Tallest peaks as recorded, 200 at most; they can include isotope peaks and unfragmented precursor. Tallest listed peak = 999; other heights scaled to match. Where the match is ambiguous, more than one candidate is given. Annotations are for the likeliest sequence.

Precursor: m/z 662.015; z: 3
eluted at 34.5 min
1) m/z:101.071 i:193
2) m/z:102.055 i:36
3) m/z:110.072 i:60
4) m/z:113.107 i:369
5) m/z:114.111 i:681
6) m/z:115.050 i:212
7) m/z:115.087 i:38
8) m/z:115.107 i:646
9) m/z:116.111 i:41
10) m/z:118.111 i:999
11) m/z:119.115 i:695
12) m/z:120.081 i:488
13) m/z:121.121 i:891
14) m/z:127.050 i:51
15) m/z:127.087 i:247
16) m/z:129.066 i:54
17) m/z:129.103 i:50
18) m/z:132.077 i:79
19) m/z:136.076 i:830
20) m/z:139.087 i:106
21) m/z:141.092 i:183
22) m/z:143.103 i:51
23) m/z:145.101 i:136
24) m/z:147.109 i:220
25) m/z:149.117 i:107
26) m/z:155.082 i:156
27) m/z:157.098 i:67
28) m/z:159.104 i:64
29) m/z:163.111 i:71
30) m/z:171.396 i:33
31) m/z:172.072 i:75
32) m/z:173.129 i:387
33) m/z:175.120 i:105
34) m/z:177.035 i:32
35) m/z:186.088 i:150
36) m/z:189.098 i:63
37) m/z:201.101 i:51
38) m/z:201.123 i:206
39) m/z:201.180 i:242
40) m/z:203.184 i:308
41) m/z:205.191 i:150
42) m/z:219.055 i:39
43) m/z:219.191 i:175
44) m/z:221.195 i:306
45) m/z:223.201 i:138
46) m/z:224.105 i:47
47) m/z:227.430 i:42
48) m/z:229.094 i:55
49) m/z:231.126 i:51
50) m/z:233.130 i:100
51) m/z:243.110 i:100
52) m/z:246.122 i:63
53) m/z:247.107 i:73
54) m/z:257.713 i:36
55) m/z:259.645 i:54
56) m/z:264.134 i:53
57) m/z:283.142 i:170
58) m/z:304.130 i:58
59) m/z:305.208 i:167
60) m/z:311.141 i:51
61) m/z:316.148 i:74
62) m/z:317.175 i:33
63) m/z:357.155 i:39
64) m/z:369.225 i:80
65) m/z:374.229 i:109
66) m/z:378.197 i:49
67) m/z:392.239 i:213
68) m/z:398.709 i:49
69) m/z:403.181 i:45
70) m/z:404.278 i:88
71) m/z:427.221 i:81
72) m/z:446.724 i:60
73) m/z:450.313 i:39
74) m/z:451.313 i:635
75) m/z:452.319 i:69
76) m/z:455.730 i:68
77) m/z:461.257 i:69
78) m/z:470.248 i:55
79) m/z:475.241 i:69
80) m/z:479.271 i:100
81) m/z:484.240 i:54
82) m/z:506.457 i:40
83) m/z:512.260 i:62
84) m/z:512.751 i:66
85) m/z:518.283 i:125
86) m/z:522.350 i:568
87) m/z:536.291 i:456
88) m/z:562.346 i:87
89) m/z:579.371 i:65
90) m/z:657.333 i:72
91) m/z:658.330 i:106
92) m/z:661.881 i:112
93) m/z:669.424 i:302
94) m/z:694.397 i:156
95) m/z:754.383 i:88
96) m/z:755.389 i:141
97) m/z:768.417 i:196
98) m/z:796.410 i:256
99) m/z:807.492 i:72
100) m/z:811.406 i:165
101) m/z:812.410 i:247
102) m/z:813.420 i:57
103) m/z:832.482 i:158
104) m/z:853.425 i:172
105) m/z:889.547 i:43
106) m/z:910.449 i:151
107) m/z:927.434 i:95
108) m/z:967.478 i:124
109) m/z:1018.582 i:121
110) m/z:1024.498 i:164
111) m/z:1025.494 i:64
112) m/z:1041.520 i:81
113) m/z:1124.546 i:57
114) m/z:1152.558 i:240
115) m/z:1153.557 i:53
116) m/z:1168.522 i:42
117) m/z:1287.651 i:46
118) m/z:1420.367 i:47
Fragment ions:
451.31 y1
522.35 y2
669.42 y3
832.48 y4
392.24 b1
479.27 b2
536.29 b3
796.41 b5
853.43 b6
910.45 b7
967.48 b8
1024.50 b9
1152.56 b10
461.26 b2-H2O
518.28 b3-H2O
768.42 a5
1124.55 a10
101.07 Imm-Q
136.08 Imm-Y
305.21 cleaved tag
113.11 tag reporter
114.11 tag reporter
115.11 tag reporter
116.11 tag reporter
118.11 tag reporter
119.12 tag reporter
121.12 tag reporter
452.32 y1+i
1025.49 b9+i
1153.56 b10+i
Rank 1: [iTRAQ8plex]-SSGPYGGGGQYFAK[iTRAQ8plex] 0.99
Modifications: an iTRAQ 8-plex tag on the N-terminus and an iTRAQ 8-plex tag on K14; Calculated mass: 1983.0311 Da; Share of listed intensity explained: 52%; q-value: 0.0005

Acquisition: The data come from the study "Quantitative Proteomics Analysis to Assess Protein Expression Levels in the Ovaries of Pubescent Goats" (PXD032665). The origin of the sample is Capra hircus. Experimental condition: strain: Anhui white goat; material: ovary; itraq mix: prepubertal and pubertal ovaries. Digestion of the proteins employed trypsin. Spectrometer: Q Exactive HF.